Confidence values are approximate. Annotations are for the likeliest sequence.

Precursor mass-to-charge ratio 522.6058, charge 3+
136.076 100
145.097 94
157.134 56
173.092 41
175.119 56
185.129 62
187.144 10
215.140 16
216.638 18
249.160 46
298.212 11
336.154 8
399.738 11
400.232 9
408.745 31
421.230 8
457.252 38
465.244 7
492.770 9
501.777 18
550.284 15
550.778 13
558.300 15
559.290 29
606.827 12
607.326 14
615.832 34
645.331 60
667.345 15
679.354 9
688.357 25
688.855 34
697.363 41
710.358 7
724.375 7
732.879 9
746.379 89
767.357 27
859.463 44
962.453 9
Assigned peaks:
y1 +R	175.12
y3^2+ +TR	216.64
y6^2+ +LRD	408.75
y8^2+ +AD	501.78
y9^2+ +D	559.29
y10^2+ +I	615.83
y11^2+ +Y	697.36
y11^3+	465.24
y12^2+ +A	732.88
b2 +TA	173.09
b3 +Y	336.15
y6-H2O^2+	399.74
y6-NH3^2+	400.23
y7-H2O^2+	457.25
y8-H2O^2+	492.77
y9-H2O^2+	550.28
y9-NH3^2+	550.78
y10-H2O^2+	606.83
y11-H2O^2+	688.36
y11-NH3^2+	688.86
y12-NH3^2+	724.38
a2	145.10
immonium Y	136.08
y10-H2O^2+ 13C	607.33
Likeliest peptide: TAYIDADLRDTRR (near certain, 99%)
Modifications: none
Error: -0.1 ppm
Bonds covered: 8 of 12
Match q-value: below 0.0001
Protein: Methyltransferase (FRAAL4831, Q0RGB6)
Protein positions: 135-147
Likely interfering peptide: ALLTSTPQGR, charge 2, m/z 522.30; its peaks: b2 185.13, b3 298.21, y5 558.30, y6 645.33, y7 746.38, y8 859.46

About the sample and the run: Species of origin: Frankia alni ACN14a. Digest: trypsin. Spectra were acquired on Q Exactive.